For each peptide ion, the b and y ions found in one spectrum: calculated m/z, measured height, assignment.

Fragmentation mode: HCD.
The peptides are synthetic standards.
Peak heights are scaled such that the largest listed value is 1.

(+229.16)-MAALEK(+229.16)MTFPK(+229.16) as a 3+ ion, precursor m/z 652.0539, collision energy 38
361.211 (0.64) b1
376.276 (0.90) y1
432.248 (0.57) b2
473.328 (0.15) y2
503.285 (0.80) b3
605.375 (0.56) y6^2+
616.369 (0.63) b4
669.896 (0.27) y7^2+
726.438 (0.26) y8^2+
745.412 (1.00) b5
761.957 (0.29) y9^2+
789.943 (0.09) b10^2+
797.476 (0.41) y10^2+
1209.743 (0.11) y6
1338.786 (0.07) y7
1451.870 (0.04) y8

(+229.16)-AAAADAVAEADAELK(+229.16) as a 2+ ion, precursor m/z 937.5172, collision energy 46
301.207 (1.00) b1
372.244 (0.83) b2
376.276 (0.42) y1
443.282 (0.48) b3
489.360 (0.19) y2
514.319 (0.17) b4
618.402 (0.05) y3
629.346 (0.85) b5
689.440 (0.10) y4
700.383 (0.36) b6
799.451 (0.12) b7
804.466 (0.02) y5
870.488 (0.05) b8
875.504 (0.02) y6
999.531 (0.02) b9
1075.583 (0.01) y8
1185.595 (0.01) b11

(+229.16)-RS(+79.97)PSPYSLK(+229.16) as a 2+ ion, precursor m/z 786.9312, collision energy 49
376.276 (1.00) y1
386.271 (0.65) b1
489.360 (0.28) y2
576.392 (0.39) y3
739.455 (0.09) y4
836.508 (0.23) y5
923.540 (0.07) y6
1020.593 (0.05) y7

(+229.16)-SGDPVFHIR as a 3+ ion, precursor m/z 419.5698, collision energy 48
175.119 (0.34) y1
213.135 (0.07) y3^2+
288.203 (0.17) y2
317.202 (0.14) b1
374.224 (0.26) b2
425.262 (0.11) y3
489.251 (1.00) b3
572.330 (0.10) y4
586.303 (0.05) b4
671.399 (0.02) y5

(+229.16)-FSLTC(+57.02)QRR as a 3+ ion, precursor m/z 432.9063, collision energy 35
166.114 (0.02) y2^2+
175.119 (0.58) y1
230.143 (0.05) y3^2+
310.158 (0.06) y4^2+
331.220 (0.02) y2
360.682 (0.04) y5^2+
377.239 (0.31) b1
417.224 (0.04) y6^2+
459.279 (0.02) y3
460.740 (0.19) y7^2+
464.271 (1.00) b2
561.800 (0.08) b7^2+
577.355 (0.38) b3
619.309 (0.04) y4
720.357 (0.03) y5
838.433 (0.02) b5
920.473 (0.02) y7

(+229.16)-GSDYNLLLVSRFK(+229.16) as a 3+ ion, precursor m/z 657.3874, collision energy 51
287.192 (0.13) b1
374.224 (0.09) b2
376.276 (0.28) y1
383.742 (0.01) y4^2+
489.251 (1.00) b3
523.344 (0.21) y2
652.314 (0.31) b4
679.445 (0.01) y3
766.357 (0.68) b5
865.546 (0.03) y5
879.441 (0.16) b6
978.630 (0.03) y6
992.525 (0.04) b7
1091.714 (0.03) y7
1105.609 (0.01) b8

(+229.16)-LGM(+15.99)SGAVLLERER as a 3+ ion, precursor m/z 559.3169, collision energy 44
175.119 (1.00) y1
230.635 (0.19) y3^2+
304.162 (0.14) y2
343.254 (0.19) b1
351.698 (0.08) y5^2+
400.276 (0.17) b2
408.240 (0.12) y6^2+
457.775 (0.05) y7^2+
460.263 (0.08) y3
493.293 (0.05) y8^2+
521.804 (0.33) y9^2+
547.311 (0.09) b3
565.320 (0.19) y10^2+
589.305 (0.07) y4
691.365 (0.09) b5
702.389 (0.11) y5
762.402 (0.13) b6
815.473 (0.11) y6
861.470 (0.04) b7
914.542 (0.03) y7

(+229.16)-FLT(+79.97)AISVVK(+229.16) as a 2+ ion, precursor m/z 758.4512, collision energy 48
376.276 (0.67) y1
377.239 (1.00) b1
475.344 (0.39) y2
490.323 (0.28) b2
574.413 (0.08) y3
661.445 (0.22) y4
774.529 (0.06) y5

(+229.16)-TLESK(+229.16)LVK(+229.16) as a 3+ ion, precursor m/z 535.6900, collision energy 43
331.218 (0.66) b1
376.276 (1.00) y1
444.302 (0.26) b2
473.347 (0.07) y4^2+
475.344 (0.47) y2
509.321 (0.31) b5^2+
516.863 (0.35) y5^2+
565.863 (0.28) b6^2+
573.345 (0.38) b3
581.384 (0.20) y6^2+
588.428 (0.37) y3
615.397 (0.16) b7^2+
637.926 (0.23) y7^2+
660.377 (0.11) b4
1017.634 (0.02) b5
1032.718 (0.02) y5

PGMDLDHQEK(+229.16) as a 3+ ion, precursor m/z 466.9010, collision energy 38
155.081 (0.46) b2
286.122 (0.04) b3
376.276 (1.00) y1
385.722 (0.58) y4^2+
401.149 (0.14) b4
443.235 (0.16) y5^2+
499.777 (0.09) y6^2+
505.318 (0.92) y2
557.291 (0.12) y7^2+
622.811 (0.05) y8^2+
629.260 (0.12) b6
633.377 (0.79) y3
651.321 (0.19) y9^2+
766.319 (0.03) b7
770.436 (0.18) y4
885.463 (0.09) y5

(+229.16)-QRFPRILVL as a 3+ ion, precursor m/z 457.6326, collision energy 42
120.081 (0.52) immonium F
132.102 (0.61) y1
231.170 (0.26) y2
257.669 (1.00) b2^2+
331.203 (0.43) b3^2+
358.229 (0.39) b1
379.729 (0.13) b4^2+
457.780 (0.70) b5^2+
514.330 (0.39) b2
570.864 (0.22) b7^2+
661.398 (0.04) b3
710.492 (0.30) y6
758.451 (0.09) b4
857.561 (0.17) y7

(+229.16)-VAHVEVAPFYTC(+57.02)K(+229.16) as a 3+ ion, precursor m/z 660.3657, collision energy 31
269.171 (0.15) b3^2+
318.705 (0.14) b4^2+
319.181 (0.02) y3^2+
329.239 (0.01) b1
376.276 (0.12) y1
383.226 (1.00) b5^2+
400.276 (0.05) b2
400.712 (0.02) y4^2+
432.761 (0.61) b6^2+
468.279 (0.43) b7^2+
516.806 (0.11) b8^2+
522.773 (0.37) y6^2+
536.306 (0.25) y2
537.335 (0.25) b3
558.292 (0.07) y7^2+
590.340 (0.07) b9^2+
636.403 (0.09) b4
637.354 (0.39) y3
671.871 (0.01) b10^2+
765.446 (0.17) b5
800.417 (0.37) y4
864.514 (0.19) b6
935.551 (0.33) b7
947.486 (0.14) y5
1044.539 (0.63) y6
1115.576 (0.09) y7
1214.644 (0.03) y8